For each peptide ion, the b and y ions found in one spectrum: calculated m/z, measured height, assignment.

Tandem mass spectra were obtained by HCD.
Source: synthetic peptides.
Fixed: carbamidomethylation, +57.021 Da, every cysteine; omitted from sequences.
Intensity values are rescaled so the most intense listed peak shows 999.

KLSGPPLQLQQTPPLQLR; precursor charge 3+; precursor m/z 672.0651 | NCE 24
175.119  20 (y1+)
242.150  60 (b5++)
242.186  20 (b2+)
288.203  30 (y2+)
290.676  20 (b6++)
313.703  10 (y5++)
329.218  20 (b3+)
347.218  10 (b7++)
362.229  480 (y6++)
386.240  40 (b4+)
411.248  90 (b8++)
412.753  50 (y7++)
416.262  20 (y3+)
467.790  100 (b9++)
476.782  30 (y8++)
483.293  20 (b5+)
531.819  150 (b10++)
540.812  30 (y9++)
595.848  140 (b11++)
597.354  30 (y10++)
626.398  110 (y5+)
646.372  330 (b12++)
661.383  20 (y11++)
693.429  90 (b7+)
723.451  999 (y6+)
814.978  20 (y14++)
821.488  220 (b8+)
824.499  280 (y7+)
934.572  170 (b9+)
952.557  210 (y8+)
1062.631  100 (b10+)
1080.616  50 (y9+)
1190.689  30 (b11+)
1193.700  20 (y10+)
1291.737  100 (b12+)

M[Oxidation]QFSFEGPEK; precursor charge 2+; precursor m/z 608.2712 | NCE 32
147.113  180 (y1+)
276.101  549 (b2+)
276.155  40 (y2+)
353.674  10 (y6++)
373.208  330 (y3+)
423.170  270 (b3+)
430.230  999 (y4+)
510.202  30 (b4+)
559.272  380 (y5+)
706.341  340 (y6+)
793.373  899 (y7+)
940.441  889 (y8+)
1068.500  80 (y9+)

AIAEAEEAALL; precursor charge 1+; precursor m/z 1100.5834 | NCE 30
185.128  170 (b2+)
245.186  50 (y2+)
256.166  280 (b3+)
385.208  519 (b4+)
456.245  509 (b5+)
585.288  569 (b6+)
714.330  589 (b7+)
785.368  999 (b8+)
856.405  569 (b9+)

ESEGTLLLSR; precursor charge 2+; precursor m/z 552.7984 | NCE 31
175.119  130 (y1+)
217.082  140 (b2+)
262.151  480 (y2+)
301.205  10 (y5++)
346.124  10 (b3+)
375.235  819 (y3+)
488.319  999 (y4+)
601.403  739 (y5+)
702.451  260 (y6+)
759.472  789 (y7+)
888.515  340 (y8+)
975.547  70 (y9+)

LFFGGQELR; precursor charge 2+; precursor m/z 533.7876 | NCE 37
175.119  120 (y1+)
261.160  160 (b2+)
288.203  150 (y2+)
417.246  30 (y3+)
545.304  20 (y4+)
602.326  130 (y5+)
659.347  679 (y6+)
806.416  999 (y7+)
953.484  150 (y8+)

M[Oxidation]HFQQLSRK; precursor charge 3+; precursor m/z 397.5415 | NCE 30
147.113  140 (y1+)
195.627  20 (y3++)
252.169  40 (y4++)
280.618  160 (b4++)
285.102  310 (b2+)
303.214  40 (y2+)
344.647  20 (b5++)
390.246  999 (y3+)
432.170  220 (b3+)
453.761  160 (y7++)
503.330  619 (y4+)
522.291  130 (y8++)
560.229  220 (b4+)
631.389  230 (y5+)
688.287  90 (b5+)
759.447  50 (y6+)
906.516  20 (y7+)

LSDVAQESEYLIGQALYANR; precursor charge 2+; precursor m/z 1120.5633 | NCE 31
175.119  110 (y1+)
201.123  30 (b2+)
289.162  60 (y2+)
316.150  210 (b3+)
360.199  160 (y3+)
523.262  220 (y4+)
636.346  110 (y5+)
707.383  190 (y6+)
835.442  110 (y7+)
892.464  999 (y8+)
1005.548  430 (y9+)
1118.632  330 (y10+)
1122.495  40 (b10+)
1235.579  50 (b11+)
1281.695  280 (y11+)
1410.738  150 (y12+)
1497.770  400 (y13+)
1626.812  250 (y14+)
1754.871  150 (y15+)
1825.908  120 (y16+)

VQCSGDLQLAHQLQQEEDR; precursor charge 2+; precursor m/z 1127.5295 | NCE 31
175.119  400 (y1+)
228.134  240 (b2+)
290.146  250 (y2+)
388.165  190 (b3+)
419.188  230 (y3+)
475.197  30 (b4+)
548.231  150 (y4+)
647.245  210 (b6+)
676.290  320 (y5+)
683.839  20 (y11++)
747.868  30 (y12++)
760.329  170 (b7+)
861.924  90 (y14++)
888.388  190 (b8+)
890.435  210 (y15++)
917.432  589 (y7+)
918.439  170 (b16++)
933.951  220 (y16++)
1001.472  140 (b9+)
1013.966  669 (y17++)
1045.491  629 (y8+)
1072.509  160 (b10+)
1077.995  120 (y18++)
1182.550  999 (y9+)
1209.568  220 (b11+)
1253.587  779 (y10+)
1337.627  210 (b12+)
1366.671  400 (y11+)
1450.711  140 (b13+)
1494.729  210 (y12+)
1578.769  40 (b14+)
1607.814  150 (y13+)

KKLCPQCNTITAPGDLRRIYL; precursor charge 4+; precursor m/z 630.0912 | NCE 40
129.102  390 (b2++)
132.102  60 (y1+)
257.197  90 (b2+)
295.165  70 (y2+)
314.186  60 (b5++)
360.729  340 (y5++)
368.217  10 (y9+++)
370.281  80 (b3+)
378.215  40 (b6++)
417.271  859 (y6++)
458.231  20 (b7++)
474.785  30 (y7++)
503.296  20 (y8++)
515.252  10 (b8++)
530.312  180 (b4+)
551.822  380 (y9++)
564.350  70 (y4+)
587.341  240 (y10++)
637.864  999 (y11++)
694.406  340 (y12++)
720.452  40 (y5+)
744.930  190 (y13++)
755.423  50 (b6+)
801.952  100 (y14++)
833.536  90 (y6+)
881.967  100 (y15++)
915.454  20 (b7+)
945.996  20 (y16++)
1005.584  20 (y8+)
1029.497  10 (b8+)
1102.637  50 (y9+)

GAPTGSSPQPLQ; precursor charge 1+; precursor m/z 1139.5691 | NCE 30
147.076  110 (y1+)
226.119  180 (b3+)
260.160  70 (y2+)
327.166  10 (b4+)
357.213  999 (y3+)
384.188  30 (b5+)
471.220  30 (b6+)
485.272  40 (y4+)
558.252  130 (b7+)
582.325  749 (y5+)
655.305  210 (b8+)
669.357  130 (y6+)
756.389  20 (y7+)
783.363  240 (b9+)
813.410  30 (y8+)
880.416  20 (b10+)
914.458  10 (y9+)
993.500  140 (b11+)
1011.511  370 (y10+)

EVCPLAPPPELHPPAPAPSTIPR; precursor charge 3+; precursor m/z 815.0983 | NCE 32
229.118  40 (b2+)
272.172  30 (y2+)
389.149  100 (b3+)
552.314  190 (y11++)
599.286  20 (b5+)
620.844  30 (y12++)
670.323  40 (b6+)
790.433  80 (y15++)
838.478  50 (y8+)
838.960  310 (y16++)
887.486  999 (y17++)
909.515  10 (y9+)
923.005  140 (y18++)
979.547  20 (y19++)
1006.568  70 (y10+)
1028.073  130 (y20++)
1103.621  480 (y11+)
1240.680  70 (y12+)
1353.764  20 (y13+)
1579.859  40 (y15+)
1676.912  20 (y16+)

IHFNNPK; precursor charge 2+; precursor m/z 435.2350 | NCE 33
147.113  150 (y1+)
244.166  420 (y2+)
251.150  320 (b2+)
358.208  100 (y3+)
378.693  999 (y6++)
398.219  40 (b3+)
472.251  150 (y4+)
512.262  20 (b4+)
619.320  639 (y5+)
626.305  30 (b5+)
756.379  90 (y6+)

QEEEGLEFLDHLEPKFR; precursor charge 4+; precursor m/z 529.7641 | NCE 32
175.119  60 (y1+)
258.108  50 (b2+)
274.171  380 (y4++)
309.512  20 (y7+++)
322.187  80 (y2+)
347.854  10 (y8+++)
385.549  40 (y9+++)
387.151  40 (b3+)
395.235  20 (y6++)
434.572  140 (y10+++)
450.282  60 (y3+)
463.764  420 (y7++)
477.586  30 (y11+++)
515.280  20 (y12+++)
516.194  20 (b4+)
521.277  420 (y8++)
534.288  60 (y13+++)
547.335  420 (y4+)
573.215  160 (b5+)
577.819  539 (y9++)
651.354  999 (y10++)
676.378  240 (y5+)
686.299  60 (b6+)
715.875  589 (y11++)
772.417  40 (y12++)
789.462  210 (y6+)
800.928  100 (y13++)
815.342  40 (b7+)
865.449  10 (y14++)
926.521  60 (y7+)
1041.548  40 (y8+)

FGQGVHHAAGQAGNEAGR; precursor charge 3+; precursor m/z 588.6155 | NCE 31
175.119  60 (y1+)
205.097  220 (b2+)
232.140  80 (y2+)
273.635  20 (y5++)
303.178  250 (y3+)
333.156  120 (b3+)
337.664  20 (y7++)
382.185  80 (b7++)
390.177  50 (b4+)
417.704  180 (b8++)
430.204  20 (y9++)
432.220  170 (y4+)
453.222  250 (b9++)
481.733  170 (b10++)
489.246  20 (b5+)
545.763  410 (b11++)
546.263  450 (y5+)
569.771  230 (y12++)
581.281  200 (b12++)
603.284  999 (y6+)
609.792  70 (b13++)
626.305  70 (b6+)
638.300  340 (y13++)
666.813  40 (b14++)
674.322  879 (y7+)
687.835  70 (y14++)
716.345  519 (y15++)
731.335  20 (b15++)
763.363  170 (b7+)
780.375  90 (y16++)
802.380  110 (y8+)
808.885  609 (y17++)
834.401  70 (b8+)
859.402  430 (y9+)
905.438  70 (b9+)
930.439  340 (y10+)
962.459  150 (b10+)
1001.476  250 (y11+)
1090.518  70 (b11+)
1138.535  130 (y12+)